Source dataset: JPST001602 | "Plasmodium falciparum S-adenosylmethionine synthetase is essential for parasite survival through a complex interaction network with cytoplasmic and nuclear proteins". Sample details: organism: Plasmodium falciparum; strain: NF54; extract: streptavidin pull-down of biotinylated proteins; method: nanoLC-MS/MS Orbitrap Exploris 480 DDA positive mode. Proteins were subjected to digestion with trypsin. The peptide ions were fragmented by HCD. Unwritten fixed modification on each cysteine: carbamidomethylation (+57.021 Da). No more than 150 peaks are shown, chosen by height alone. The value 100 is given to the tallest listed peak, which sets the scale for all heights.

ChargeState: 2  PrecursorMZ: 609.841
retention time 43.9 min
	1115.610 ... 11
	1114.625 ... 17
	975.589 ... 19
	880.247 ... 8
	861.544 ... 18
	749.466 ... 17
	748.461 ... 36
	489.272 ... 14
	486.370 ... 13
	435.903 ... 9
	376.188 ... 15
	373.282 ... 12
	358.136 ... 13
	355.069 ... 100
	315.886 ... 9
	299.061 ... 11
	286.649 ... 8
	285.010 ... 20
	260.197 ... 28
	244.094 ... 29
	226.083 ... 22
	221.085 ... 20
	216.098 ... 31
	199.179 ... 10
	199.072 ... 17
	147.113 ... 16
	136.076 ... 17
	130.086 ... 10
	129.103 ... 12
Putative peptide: NENIFDLILK
Confidence: 0.99
Modifications: none
Monoisotopic mass: 1217.6656 Da
Bond coverage: 7 of 9
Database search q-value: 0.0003
Measured neutral mass: 1217.667 Da
Order taken from the database: N1-E2, F5-D6
Interpreted peaks: 129.103 is y1-H2O | 130.086 is y1-NH3 | 147.113 is y1 | 216.098 is a2 | 226.083 is b2-H2O | 244.094 is b2 | 260.197 is y2 | 358.136 is b3 | 373.282 is y3 | 376.188 is int. IFD | 486.370 is y4 | 489.272 is int. IFDL | 748.461 is y6 | 749.466 is y6 M+1 | 861.544 is y7 | 975.589 is y8